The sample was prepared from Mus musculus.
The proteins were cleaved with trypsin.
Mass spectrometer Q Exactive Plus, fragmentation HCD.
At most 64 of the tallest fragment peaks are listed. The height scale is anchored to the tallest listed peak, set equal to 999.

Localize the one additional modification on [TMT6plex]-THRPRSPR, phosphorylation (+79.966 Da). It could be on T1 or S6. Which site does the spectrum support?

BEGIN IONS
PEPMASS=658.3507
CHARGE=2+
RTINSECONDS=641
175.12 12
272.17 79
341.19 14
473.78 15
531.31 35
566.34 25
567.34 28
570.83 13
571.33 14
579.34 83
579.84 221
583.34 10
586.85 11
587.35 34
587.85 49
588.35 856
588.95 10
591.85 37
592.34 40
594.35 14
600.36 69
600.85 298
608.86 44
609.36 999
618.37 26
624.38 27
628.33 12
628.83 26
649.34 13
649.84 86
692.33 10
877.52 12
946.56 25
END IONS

b3 at 624.38, y5 at 692.33 and b5 at 877.52: consistent with S6, not with T1. Site: S6. Peptide: [TMT6plex]-THRPRS[Phospho]PR.

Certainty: near certain, 99%
Matched peaks:
| m/z | ion |
|---|---|
| 175.12 | y1 |
| 272.17 | y2 |
| 341.19 | y3-H3PO4 |
| 473.78 | b6-H3PO4++ |
| 594.35 | y5-H3PO4 |
| 609.36 | precursor-H3PO4++ |
| 624.38 | b3 |
| 649.34 | precursor-H2O++ |
| 649.84 | precursor-NH3++ |
| 692.33 | y5 |
| 877.52 | b5 |
| 946.56 | b6-H3PO4 |